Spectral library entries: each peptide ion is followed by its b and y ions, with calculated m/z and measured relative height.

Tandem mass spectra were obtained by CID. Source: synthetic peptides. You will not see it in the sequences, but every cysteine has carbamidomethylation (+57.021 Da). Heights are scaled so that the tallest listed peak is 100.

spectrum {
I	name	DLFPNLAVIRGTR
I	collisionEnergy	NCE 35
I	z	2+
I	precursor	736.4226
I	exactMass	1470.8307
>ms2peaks
333.188=2 y3
548.833=20 y10 2+
602.373=1 y5
622.367=5 y11 2+
678.909=100 y12 2+
700.366=2 b6
701.442=2 y6
772.479=2 y7
1096.659=4 y10
1139.657=1 b10
1297.726=2 b12
}

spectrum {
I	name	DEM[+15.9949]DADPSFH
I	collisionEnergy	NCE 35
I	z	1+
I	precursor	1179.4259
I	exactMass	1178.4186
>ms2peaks
390.177=2 y3
487.230=100 y4
578.176=3 b5
602.257=5 y5
673.294=15 y6
693.203=6 b6
788.321=4 y7
877.288=8 b8
935.356=11 y8
1024.356=48 b9
1064.399=20 y9
}

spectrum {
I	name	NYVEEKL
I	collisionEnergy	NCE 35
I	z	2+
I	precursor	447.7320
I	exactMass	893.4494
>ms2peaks
132.102=2 y1
260.197=3 y2
278.114=43 b2
377.182=22 b3
382.185=9 b6 2+
389.239=8 y3
390.711=6 y6 2+
506.225=4 b4
518.282=32 y4
617.350=100 y5
635.267=5 b5
763.362=10 b6
780.414=2 y6
}

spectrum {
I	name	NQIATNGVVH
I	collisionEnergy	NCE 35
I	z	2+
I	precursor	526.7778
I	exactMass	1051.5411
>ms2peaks
156.077=2 y1
243.109=58 b2
255.145=6 y2
354.214=4 y3
356.193=54 b3
405.727=2 y8 2+
411.235=11 y4
427.230=22 b4
469.756=7 y9 2+
626.326=35 y6
642.321=2 b6
697.363=100 y7
699.342=7 b7
798.410=2 b8
810.447=98 y8
897.479=3 b9
}

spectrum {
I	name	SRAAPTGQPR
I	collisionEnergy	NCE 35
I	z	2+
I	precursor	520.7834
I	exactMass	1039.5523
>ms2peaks
175.119=7 y1
244.140=25 b2
272.172=14 y2
292.661=1 b6 2+
315.178=6 b3
321.172=3 b7 2+
328.180=7 y6 2+
363.698=2 y7 2+
385.201=4 b8 2+
386.215=15 b4
399.217=11 y8 2+
400.230=7 y3
433.728=5 b9 2+
457.252=13 y4
477.267=12 y9 2+
483.267=8 b5
558.299=8 y5
584.315=9 b6
641.337=11 b7
655.352=95 y6
726.389=33 y7
769.395=87 b8
797.426=100 y8
866.448=11 b9
}

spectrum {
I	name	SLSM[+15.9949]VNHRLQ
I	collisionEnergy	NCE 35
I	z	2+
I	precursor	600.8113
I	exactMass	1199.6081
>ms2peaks
201.123=4 b2
260.160=7 y2
383.720=7 y6 2+
416.262=32 y3
435.191=7 b4
457.237=14 y7 2+
471.235=36 b8 2+
500.753=100 y8 2+
527.777=64 b9 2+
534.259=11 b5
553.320=32 y4
557.295=14 y9 2+
667.363=46 y5
766.432=21 y6
785.361=14 b7
913.467=4 y7
941.462=14 b8
1000.499=11 y8
1054.546=25 b9
}

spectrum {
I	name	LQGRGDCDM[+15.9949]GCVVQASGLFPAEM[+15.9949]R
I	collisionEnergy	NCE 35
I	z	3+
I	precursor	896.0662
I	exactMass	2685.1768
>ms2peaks
322.154=2 y2
394.179=1 b7 2+
440.223=2 y7 2+
451.197=3 y3
455.272=2 b4
468.734=2 y8 2+
512.294=2 b5
522.234=3 y4
525.211=2 b9 2+
547.769=2 y10 2+
553.721=2 b10 2+
611.798=4 y11 2+
619.287=92 y5
627.321=5 b6
633.737=5 b11 2+
661.332=7 y12 2+
683.271=17 b12 2+
710.866=4 y13 2+
732.805=22 b13 2+
766.355=72 y6
787.352=8 b7
790.882=3 y14 2+
796.834=38 b14 2+
819.392=6 y15 2+
832.353=58 b15 2+
875.869=28 b16 2+
879.439=30 y7
902.378=5 b8
904.380=5 b17 2+
936.461=42 y8
950.424=2 y17 2+
960.922=63 b18 2+
1023.493=45 y9
1030.439=6 y18 2+
1034.456=100 b19 2+
1049.414=4 b9
1082.982=3 b20 2+
1087.952=1 y19 2+
1094.530=30 y10
1106.435=2 b10
1116.463=4 y20 2+
1118.501=7 b21 2+
1183.022=5 b22 2+
1194.514=3 y21 2+
1222.589=27 y11
1256.540=5 b23 2+
1266.466=5 b11
1287.054=1 y23 2+
1321.657=9 y12
1365.534=5 b12
1420.725=1 y13
1464.603=7 b13
1592.661=1 b14
1663.698=2 b15
}

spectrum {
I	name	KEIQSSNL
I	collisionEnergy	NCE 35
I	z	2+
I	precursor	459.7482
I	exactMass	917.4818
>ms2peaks
132.102=3 y1
246.145=27 y2
258.145=7 b2
333.177=14 y3
337.179=6 b6 2+
371.229=48 b3
394.201=15 b7 2+
420.209=100 y4
499.287=99 b4
548.267=34 y5
586.320=23 b5
661.352=14 y6
673.352=34 b6
787.394=58 b7
}

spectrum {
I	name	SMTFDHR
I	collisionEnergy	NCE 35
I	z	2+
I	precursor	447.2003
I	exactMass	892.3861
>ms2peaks
175.119=5 y1
219.080=19 b2
287.640=1 y4 2+
312.178=17 y2
320.127=14 b3
338.164=79 y5 2+
403.684=9 y6 2+
427.205=22 y3
574.273=42 y4
582.223=3 b5
675.321=100 y5
719.282=4 b6
}